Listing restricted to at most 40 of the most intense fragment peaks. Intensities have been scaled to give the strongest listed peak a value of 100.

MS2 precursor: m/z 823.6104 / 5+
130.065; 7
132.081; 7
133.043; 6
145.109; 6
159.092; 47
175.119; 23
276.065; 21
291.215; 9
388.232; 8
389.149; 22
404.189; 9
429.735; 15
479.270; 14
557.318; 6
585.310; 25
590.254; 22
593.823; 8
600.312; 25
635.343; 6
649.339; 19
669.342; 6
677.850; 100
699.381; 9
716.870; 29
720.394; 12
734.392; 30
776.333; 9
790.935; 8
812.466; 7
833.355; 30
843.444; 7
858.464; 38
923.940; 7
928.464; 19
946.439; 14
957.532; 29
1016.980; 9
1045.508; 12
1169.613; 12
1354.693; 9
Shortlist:
1. (+144.10)-IMRPTDVPDQGLLC(+57.02)DLLWSDPDK(+144.10)DVLGWGENDR (secure)
Modifications: an iTRAQ 4-plex tag on the N-terminus, carbamidomethylation on C14 and an iTRAQ 4-plex tag on K23; Monoisotopic mass: 4113.0179 Da; Error: -0.6 ppm; Share of listed intensity explained: 91%; Cleavages seen: 18 of 32; Organism: Mus musculus; Precursor neutral mass: 4113.016 Da; Order not fixed by the main ion series: I1-D6, P8-D9, C14-D15, S19-D22, K23-D24, G29-E30, N31-D32
Peak annotations:
130.065; 7 [none]
132.081; 7 [none]
133.043; 6 [C(cam) immonium]
145.109; 6 [intact tag]
159.092; 47 [W immonium]
175.119; 23 [y1]
276.065; 21 [internal C(+57.02)D]
291.215; 9 [none]
388.232; 8 [internal DK(+144.10)]
389.149; 22 [internal LC(+57.02)D]
404.189; 9 [y3]
429.735; 15 [b6²⁺]
479.270; 14 [b7²⁺]
557.318; 6 [none]
585.310; 25 [b9²⁺]
590.254; 22 [y5]
593.823; 8 [none]
600.312; 25 [internal DPDK(+144.10)]
635.343; 6 [none]
649.339; 19 [b10²⁺]
669.342; 6 [b11-NH3²⁺]
677.850; 100 [b11²⁺]
699.381; 9 [internal PDK(+144.10)DV]
716.870; 29 [y11²⁺]
720.394; 12 [none]
734.392; 30 [b12²⁺]
776.333; 9 [y6]
790.935; 8 [b13²⁺]
812.466; 7 [internal PDK(+144.10)DVL]
833.355; 30 [y7]
843.444; 7 [none]
858.464; 38 [b6]
923.940; 7 [y15²⁺]
928.464; 19 [b15²⁺]
946.439; 14 [y8]
957.532; 29 [b7]
1016.980; 9 [y16²⁺]
1045.508; 12 [y9]
1169.613; 12 [b9]
1354.693; 9 [b11]

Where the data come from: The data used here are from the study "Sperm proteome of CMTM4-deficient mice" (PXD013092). Species sampled: Mus musculus. Recorded for this sample: material: sperm; itraq mix: Cmtm4 knockout and wild type. The digesting enzyme was trypsin. The mass spectrometer was Q Exactive.